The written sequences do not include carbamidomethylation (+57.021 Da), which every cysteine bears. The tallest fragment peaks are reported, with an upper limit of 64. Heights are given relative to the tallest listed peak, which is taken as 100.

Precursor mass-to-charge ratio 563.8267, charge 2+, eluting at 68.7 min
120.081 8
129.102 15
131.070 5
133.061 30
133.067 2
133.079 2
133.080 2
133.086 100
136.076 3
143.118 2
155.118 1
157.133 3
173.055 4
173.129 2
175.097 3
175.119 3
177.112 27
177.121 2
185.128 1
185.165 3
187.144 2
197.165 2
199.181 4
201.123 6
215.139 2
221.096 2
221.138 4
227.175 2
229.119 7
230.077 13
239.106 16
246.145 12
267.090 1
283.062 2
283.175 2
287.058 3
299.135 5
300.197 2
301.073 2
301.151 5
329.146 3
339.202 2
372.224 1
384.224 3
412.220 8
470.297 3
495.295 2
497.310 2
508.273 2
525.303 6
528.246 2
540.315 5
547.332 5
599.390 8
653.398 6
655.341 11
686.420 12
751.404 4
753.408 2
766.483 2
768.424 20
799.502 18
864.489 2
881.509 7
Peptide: DLKPSNLLLN
Assignment confidence: about even
Also possible: DLKPSNLLIN (about even)
The I/L forms fit the peaks equally well.
Assignments (best match): y1 at 133.06, a2 at 201.12, b2 at 229.12, y2 at 246.15, internal PSN at 299.14, b3-H2O at 339.20, internal PSNL at 412.22, y9-H2O 2+ at 497.31, internal PSNLL at 525.30, b6 at 655.34, b7-NH3 at 751.40, y7-NH3 at 753.41, b7 at 768.42, b8-NH3 at 864.49, b8 at 881.51

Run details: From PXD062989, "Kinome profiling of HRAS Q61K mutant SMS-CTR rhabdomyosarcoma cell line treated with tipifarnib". The sample was taken from Homo sapiens. Sample details: strain: SMS-CTR; material: rhabdomyosarcoma cell line; genotype: HRAS Q61K mutant; extract: multiplexed kinase inhibitor bead enrichment. Digestion of the proteins employed trypsin. Mass spectrometer: Q Exactive HF. Fragmentation method: HCD.